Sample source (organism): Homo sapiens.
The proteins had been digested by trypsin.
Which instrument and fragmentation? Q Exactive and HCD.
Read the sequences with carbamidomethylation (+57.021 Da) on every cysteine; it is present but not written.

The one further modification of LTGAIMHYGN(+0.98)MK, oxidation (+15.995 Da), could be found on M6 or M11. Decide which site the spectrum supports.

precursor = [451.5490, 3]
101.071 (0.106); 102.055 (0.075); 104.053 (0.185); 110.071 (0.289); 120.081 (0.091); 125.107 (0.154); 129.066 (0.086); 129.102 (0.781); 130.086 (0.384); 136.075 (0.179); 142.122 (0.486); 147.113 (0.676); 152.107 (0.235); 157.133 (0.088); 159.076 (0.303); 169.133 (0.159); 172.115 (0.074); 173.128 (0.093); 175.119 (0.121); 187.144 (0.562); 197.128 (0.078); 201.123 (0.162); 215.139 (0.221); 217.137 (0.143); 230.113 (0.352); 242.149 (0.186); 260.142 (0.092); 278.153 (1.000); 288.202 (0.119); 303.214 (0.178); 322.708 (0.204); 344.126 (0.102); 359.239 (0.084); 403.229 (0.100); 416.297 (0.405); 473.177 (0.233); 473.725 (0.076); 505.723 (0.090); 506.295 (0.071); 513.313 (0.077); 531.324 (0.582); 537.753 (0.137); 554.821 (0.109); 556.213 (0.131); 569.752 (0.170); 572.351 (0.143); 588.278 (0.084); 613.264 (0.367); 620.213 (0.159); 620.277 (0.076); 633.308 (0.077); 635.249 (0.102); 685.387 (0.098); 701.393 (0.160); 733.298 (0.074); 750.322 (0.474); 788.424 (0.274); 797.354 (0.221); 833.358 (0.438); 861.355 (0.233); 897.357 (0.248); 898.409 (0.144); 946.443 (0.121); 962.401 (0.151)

The ions y2 at 278.153, y5 at 613.264 and y6 at 750.322 fit M6 and not M11. LTGAIM(+15.99)HYGN(+0.98)MK, modified at M6.

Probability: 98%
Marked peaks: Imm-M = 104.053 | Imm-H = 110.071 | y1-H2O = 129.102 | y1-NH3 = 130.086 | Imm-Y = 136.075 | y1 = 147.113 | a2 = 187.144 | b2-H2O = 197.128 | b2 = 215.139 | int TGA = 230.113 | int GAI = 242.149 | y2-H2O = 260.142 | y2 = 278.153 | int HYGN(+0.98) = 473.177 | y8-CH4SO++ = 473.725 | y8++ = 505.723 | y10-CH4SO++ = 537.753 | y10++ = 569.752 | y11-CH4SO++ = 588.278 | y5 = 613.264 | y11++ = 620.277 | y6-NH3 = 733.298 | y6 = 750.322 | y7-CH4SO = 833.358 | y7 = 897.357 | y8-CH4SO = 946.443